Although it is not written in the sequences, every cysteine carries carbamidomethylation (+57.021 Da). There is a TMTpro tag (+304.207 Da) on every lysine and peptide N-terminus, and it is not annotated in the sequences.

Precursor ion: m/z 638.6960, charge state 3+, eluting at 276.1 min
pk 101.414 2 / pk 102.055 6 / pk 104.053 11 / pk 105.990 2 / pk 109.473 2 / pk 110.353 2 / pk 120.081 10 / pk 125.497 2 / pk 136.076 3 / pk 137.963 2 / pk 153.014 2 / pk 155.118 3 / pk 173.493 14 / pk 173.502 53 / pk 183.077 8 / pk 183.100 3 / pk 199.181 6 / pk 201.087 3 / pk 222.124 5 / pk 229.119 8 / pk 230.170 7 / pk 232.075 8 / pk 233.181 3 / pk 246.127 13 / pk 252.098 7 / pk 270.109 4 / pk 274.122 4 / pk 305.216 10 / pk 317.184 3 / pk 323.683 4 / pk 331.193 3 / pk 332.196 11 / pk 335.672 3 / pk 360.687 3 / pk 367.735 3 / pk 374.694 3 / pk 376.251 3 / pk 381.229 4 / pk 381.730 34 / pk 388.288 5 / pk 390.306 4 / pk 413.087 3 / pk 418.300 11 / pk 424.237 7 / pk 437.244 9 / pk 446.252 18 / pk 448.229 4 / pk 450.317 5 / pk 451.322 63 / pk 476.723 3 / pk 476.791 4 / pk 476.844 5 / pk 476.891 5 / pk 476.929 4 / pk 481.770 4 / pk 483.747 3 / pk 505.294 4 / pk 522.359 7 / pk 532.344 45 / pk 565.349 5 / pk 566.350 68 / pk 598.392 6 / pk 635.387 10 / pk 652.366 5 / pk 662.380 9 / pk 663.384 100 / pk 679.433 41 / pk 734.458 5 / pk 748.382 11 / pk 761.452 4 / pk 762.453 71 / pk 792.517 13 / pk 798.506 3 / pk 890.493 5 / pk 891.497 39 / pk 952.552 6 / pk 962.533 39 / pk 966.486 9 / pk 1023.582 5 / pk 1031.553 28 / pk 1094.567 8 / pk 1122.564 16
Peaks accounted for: y1+ +K = 451.32, y2+ +D = 566.35, y3+ +L = 679.43, y4+ +L = 792.52, y5+ +C = 952.55, y6+ +A = 1023.58, b1+ +L = 418.30, b2+ +N = 532.34, b3+ +M = 663.38, b4+ +V = 762.45, b5+ +E = 891.50, b6+ +A = 962.53, b7+ +C = 1122.56, a1+ = 390.31, a3+ = 635.39, a4+ = 734.46, a7+ = 1094.57, int EA-H2O = 183.08, int EA = 201.09, int VE = 229.12, int AC = 232.08, int CL-CO = 246.13, int CL = 274.12, immonium E = 102.06, immonium M = 104.05, cleaved tag = 305.22
Assignment: LNMVEACLLDK
Confidence in the match: 99%
Monoisotopic mass: 1913.0611 Da
Precursor error: +2.6 ppm
Share of listed intensity explained: 62%
Bond coverage: 10 of 10
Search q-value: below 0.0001
From protein: Gamma-interferon-inducible lysosomal thiol reductase (Ifi30, Q9ESY9)
Residues: 123-133
Species: Mus musculus

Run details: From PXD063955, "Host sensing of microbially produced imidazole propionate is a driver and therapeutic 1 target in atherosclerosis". This one is from Mus musculus. Enzyme used for proteolysis: trypsin. The spectra come from Orbitrap Fusion, and fragmentation was by HCD.